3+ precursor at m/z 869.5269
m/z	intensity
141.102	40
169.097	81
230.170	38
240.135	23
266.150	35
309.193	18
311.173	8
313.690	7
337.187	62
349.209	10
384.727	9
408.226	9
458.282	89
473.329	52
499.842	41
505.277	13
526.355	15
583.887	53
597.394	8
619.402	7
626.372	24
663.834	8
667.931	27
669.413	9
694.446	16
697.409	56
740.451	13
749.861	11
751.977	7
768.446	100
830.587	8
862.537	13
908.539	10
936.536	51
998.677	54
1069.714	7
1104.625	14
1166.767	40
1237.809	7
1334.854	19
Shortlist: {"[+229.1629]-K[+100.0160]PAAAPAPAPAPAPAPAK[+229.1629]PK[+229.1629]": "fairly confident"}
Modified residues: a TMT 6/10/11-plex tag on the N-terminus, succinylation on K1, a TMT 6/10/11-plex tag on K18 and a TMT 6/10/11-plex tag on K20 | Theoretical neutral mass: 2605.5564 Da | Share of listed intensity explained: 96% | Cleavages seen: 13 of 19 | Source protein: Myosin light chain 1/3, skeletal muscle isoform (Myl1, P05977) | Protein positions: 9-28 | Protein's organism: Mus musculus | Measured neutral mass: 2605.559 Da | Order not fixed by the main ion series: P2-A3, P6-A7, P8-A9, P10-A11, P16-A17, P19-K20
Fragment assignments: y2 +PK[+229.1629] at 473.329; y3 +K[+229.1629] at 830.587; y5 +PA at 998.677; y5^2+ at 499.842; y6 +A at 1069.714; y7 +P at 1166.767; y7^2+ at 583.887; y8 +A at 1237.809; y8^2+ at 619.402; y9 +P at 1334.854; y9^2+ at 667.931; y11^2+ +PA at 751.977; b1 +[+229.1629]-K[+100.0160] at 458.282; b3 +PA at 626.372; b3^2+ at 313.690; b4 +A at 697.409; b4^2+ at 349.209; b5 +A at 768.446; b5^2+ at 384.727; b7 +PA at 936.536; b9 +PA at 1104.625; a4 at 669.413; a5 at 740.451; a7 at 908.539; PA-CO internal at 141.102; PA internal at 169.097; PAA internal at 240.135; PAP internal at 266.150; PAAA internal at 311.173; APAP internal at 337.187; PAAAP internal at 408.226; PAPAPA internal at 505.277; PAK[+229.1629] internal at 526.355; APAK[+229.1629] internal at 597.394; PAPAK[+229.1629] internal at 694.446; whole tag at 230.170

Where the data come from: The sample derives from Mus musculus. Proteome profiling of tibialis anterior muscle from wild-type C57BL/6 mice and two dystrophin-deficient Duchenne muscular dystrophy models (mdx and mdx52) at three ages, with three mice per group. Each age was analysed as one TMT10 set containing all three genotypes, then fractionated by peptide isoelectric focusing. Sample conditions: strain: C57BL/6 background; material: tibialis anterior muscle; health: mixed: healthy and Duchenne muscular dystrophy models; time: 16 weeks of age; multiplexed genotypes: wild type, mdx, mdx52 (3 mice each). For digestion, trypsin was used. Setup: Q Exactive, HCD.